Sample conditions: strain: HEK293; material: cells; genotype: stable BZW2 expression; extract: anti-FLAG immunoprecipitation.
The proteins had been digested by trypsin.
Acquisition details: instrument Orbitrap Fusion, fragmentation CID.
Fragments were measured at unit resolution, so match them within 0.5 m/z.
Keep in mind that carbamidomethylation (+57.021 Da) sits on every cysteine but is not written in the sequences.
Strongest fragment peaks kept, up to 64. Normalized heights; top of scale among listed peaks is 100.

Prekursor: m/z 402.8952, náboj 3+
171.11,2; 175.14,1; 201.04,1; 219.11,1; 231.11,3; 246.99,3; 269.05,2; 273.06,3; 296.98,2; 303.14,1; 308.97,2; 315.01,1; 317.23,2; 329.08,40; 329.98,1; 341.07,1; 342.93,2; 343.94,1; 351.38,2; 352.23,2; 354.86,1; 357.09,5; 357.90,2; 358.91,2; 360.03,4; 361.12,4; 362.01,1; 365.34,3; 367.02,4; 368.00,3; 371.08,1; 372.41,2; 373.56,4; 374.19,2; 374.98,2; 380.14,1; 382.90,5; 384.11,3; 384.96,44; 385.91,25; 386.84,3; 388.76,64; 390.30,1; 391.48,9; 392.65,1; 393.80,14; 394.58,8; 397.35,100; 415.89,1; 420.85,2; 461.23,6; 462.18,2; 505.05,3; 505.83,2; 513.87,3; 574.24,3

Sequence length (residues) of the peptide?
Peptide length = 10 residues.

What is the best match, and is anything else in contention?
(+43.01)-HQKPVLTGQR
ID confidence: 85%
Also possible: something else (confidence 15%)

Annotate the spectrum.
- 308.97: b2
- 360.03: y3
- 461.23: y4
- 462.18: y4 13C
- 513.87: y9 2+
- 574.24: y5

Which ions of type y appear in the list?
y3, y4, y5 and y9.

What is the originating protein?
eIF5-mimic protein 1 (BZW2, Q9Y6E2), residues 4 to 13.

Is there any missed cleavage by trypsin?
No, none.